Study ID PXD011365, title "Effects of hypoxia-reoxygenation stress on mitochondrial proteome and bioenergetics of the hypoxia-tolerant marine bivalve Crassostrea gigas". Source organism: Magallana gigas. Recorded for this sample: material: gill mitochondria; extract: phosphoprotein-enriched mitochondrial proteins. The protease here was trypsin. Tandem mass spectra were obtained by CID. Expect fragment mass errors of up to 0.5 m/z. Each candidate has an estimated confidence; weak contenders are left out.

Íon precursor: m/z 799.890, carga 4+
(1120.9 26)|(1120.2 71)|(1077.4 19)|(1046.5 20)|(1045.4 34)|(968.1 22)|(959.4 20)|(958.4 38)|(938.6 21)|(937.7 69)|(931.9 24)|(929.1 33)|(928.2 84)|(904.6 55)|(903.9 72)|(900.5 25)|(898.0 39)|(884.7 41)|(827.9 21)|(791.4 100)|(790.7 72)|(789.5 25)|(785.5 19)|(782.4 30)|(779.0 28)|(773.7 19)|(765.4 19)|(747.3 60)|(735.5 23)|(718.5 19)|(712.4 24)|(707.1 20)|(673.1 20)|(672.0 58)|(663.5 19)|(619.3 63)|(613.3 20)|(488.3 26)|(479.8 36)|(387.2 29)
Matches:
1) NKIPVHSDSGSTTQSDLSPSLSPQNMTPDR	fairly confident
Modifications: none
Chemical formula: C131H214N40O51S
Labelled peaks: 387.2 = y3, 479.8 = y8++, 488.3 = y4, 619.3 = y5, 672.0 = y12++, 747.3 = b22+++, 827.9 = b16++, 884.7 = b17++, 903.9 = b26+++, 928.2 = b18++, 958.4 = y8, 959.4 = y8 13C, 1045.4 = y9, 1046.5 = y9 13C, 1120.2 = b22++